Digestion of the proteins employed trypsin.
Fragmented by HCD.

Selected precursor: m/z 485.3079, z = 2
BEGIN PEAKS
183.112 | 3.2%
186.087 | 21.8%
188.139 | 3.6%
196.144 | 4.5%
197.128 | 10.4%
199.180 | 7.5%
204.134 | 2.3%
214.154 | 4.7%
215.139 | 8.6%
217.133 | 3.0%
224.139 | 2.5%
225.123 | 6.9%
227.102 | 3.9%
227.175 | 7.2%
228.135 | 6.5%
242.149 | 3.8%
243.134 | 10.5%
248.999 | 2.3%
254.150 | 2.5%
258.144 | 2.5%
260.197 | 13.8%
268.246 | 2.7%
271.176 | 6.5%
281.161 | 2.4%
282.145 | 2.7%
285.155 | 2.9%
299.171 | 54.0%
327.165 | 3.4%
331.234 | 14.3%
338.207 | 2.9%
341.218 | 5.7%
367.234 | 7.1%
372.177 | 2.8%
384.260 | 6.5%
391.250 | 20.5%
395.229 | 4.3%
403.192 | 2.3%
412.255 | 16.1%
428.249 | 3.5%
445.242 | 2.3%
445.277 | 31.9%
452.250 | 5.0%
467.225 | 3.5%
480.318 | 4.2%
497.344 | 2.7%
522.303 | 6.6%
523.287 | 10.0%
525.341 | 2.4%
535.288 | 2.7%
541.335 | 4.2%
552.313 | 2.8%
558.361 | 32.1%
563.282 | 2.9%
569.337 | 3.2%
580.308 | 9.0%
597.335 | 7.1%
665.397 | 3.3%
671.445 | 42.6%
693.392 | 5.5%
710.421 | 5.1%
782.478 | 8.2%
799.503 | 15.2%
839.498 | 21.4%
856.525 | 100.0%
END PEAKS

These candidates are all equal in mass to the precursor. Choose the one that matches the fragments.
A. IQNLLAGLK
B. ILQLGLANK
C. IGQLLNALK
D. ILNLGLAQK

Choose C, IGQLLNALK. Match counts for b and y ions: 4 for A, 4 for B, 11 for C and 3 for D.

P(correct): 99%
What each peak is: 260.20 y2 | 331.23 y3 | 445.28 y4 | 558.36 y5 | 671.45 y6 | 799.50 y7 | 856.53 y8 | 299.17 b3 | 412.26 b4 | 525.34 b5 | 710.42 b7 | 428.25 y4-NH3 | 541.34 y5-NH3 | 782.48 y7-NH3 | 839.50 y8-NH3 | 281.16 b3-H2O | 282.15 b3-NH3 | 395.23 b4-NH3 | 693.39 b7-NH3 | 271.18 a3 | 384.26 a4 | 497.34 a5 | 186.09 internal GQ | 199.18 internal LL-CO | 214.15 internal QL-CO | 227.18 internal LL | 228.14 internal LN | 242.15 internal QL | 341.22 internal LLN